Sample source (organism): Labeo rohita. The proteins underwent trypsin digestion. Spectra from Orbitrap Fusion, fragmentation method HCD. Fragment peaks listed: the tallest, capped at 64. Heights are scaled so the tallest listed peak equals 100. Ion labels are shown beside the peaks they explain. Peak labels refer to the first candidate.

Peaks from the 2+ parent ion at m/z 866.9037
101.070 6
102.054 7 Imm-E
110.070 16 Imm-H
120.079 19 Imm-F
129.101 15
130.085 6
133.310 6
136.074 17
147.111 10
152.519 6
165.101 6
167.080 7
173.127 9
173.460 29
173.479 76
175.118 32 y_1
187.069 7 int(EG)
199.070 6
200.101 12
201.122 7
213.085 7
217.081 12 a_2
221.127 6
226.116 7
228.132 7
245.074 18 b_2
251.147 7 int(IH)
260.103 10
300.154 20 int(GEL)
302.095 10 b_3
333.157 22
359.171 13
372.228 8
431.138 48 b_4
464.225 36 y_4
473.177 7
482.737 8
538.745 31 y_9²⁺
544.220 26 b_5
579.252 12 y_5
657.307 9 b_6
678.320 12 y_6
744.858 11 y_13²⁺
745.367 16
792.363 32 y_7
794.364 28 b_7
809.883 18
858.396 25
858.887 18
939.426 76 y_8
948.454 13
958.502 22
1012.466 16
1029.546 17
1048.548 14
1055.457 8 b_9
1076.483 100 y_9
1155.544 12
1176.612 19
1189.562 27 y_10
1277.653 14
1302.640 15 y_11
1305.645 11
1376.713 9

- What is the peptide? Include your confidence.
  DEGELIHFNVDSAMR
How sure: 99%

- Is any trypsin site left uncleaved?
  No, none.

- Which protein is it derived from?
  chitinase (ROHU_025725, A0A498MIC9), residues 243 to 257 (not unique: other genes encoding it, 3).

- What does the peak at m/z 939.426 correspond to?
  What appears at m/z 939.426 is y_8, namely the last 8 residues (FNVDSAMR), charge 1+.